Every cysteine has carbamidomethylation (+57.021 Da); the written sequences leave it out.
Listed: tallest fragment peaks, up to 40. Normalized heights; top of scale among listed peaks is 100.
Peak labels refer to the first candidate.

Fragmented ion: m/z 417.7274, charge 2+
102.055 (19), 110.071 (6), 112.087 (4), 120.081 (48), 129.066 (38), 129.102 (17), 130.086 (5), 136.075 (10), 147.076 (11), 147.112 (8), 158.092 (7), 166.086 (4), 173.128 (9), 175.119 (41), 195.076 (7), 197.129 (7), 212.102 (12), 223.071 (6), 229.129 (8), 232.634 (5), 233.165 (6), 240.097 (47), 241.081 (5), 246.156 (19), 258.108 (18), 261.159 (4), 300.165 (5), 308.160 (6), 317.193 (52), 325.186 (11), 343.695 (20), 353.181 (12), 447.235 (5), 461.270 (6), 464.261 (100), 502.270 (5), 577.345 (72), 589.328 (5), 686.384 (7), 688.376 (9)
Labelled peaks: y(1)+ = 175.119, y(2)+ = 246.156, y(3)+ = 317.193, y(4)+ = 464.261, y(4)++ = 232.634, y(5)+ = 577.345, b(2)+ = 258.108, y(1)-NH3+ = 158.092, y(2)-NH3+ = 229.129, y(3)-NH3+ = 300.165, y(4)-NH3+ = 447.235, y(6)-NH3+ = 688.376, b(2)-H2O+ = 240.097, b(2)-NH3+ = 241.081, b(3)-H2O+ = 353.181, a(1)+ = 102.055, int. IF-CO = 233.165, int. IF = 261.159, Imm-R-NH3 = 112.087, Imm-F = 120.081
Putative peptide: EQIFAAR (prob. 99%)
Chemical formula: C37H59N11O11
Precursor error: +0.8 ppm
Residues the ladder does not order: E1-Q2

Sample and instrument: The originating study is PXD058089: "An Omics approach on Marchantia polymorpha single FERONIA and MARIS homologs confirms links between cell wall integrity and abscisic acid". Sample organism: Marchantia polymorpha. The peptides result from digestion with trypsin. How were the spectra acquired? On Q Exactive Plus, using HCD.